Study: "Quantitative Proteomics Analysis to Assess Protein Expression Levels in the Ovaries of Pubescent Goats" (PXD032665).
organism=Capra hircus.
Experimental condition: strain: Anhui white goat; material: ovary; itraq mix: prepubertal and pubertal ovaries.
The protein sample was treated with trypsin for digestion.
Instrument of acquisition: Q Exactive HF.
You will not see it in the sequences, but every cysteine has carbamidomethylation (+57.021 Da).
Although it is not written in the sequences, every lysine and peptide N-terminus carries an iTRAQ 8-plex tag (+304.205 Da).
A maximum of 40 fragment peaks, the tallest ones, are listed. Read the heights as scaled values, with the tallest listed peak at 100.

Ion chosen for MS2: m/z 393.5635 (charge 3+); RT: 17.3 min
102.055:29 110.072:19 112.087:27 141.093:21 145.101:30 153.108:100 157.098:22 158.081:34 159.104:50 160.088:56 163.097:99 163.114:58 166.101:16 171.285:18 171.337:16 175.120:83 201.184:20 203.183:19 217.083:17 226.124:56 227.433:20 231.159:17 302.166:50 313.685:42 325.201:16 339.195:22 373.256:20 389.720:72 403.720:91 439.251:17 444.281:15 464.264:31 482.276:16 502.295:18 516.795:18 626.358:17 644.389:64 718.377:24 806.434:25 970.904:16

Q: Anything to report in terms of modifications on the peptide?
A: No reportable modification.

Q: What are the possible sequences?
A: RSEEVVR (85%); or anything else (15%)

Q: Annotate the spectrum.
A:
mz,ion
175.120,y1
373.256,y3
502.295,y4
718.377,y6
231.159,b1++
339.195,b3++
806.434,b4
403.720,b4++
102.055,Imm-E
112.087,Imm-R-NH3

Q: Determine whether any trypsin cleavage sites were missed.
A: Missed cleavage count: 1; located after R1.

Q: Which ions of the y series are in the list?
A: y1, y3, y4 and y6.

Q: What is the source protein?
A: PDZ domain-containing protein (A0A8C2S706), residues 101 to 107 (other genes whose proteins hold it: 2).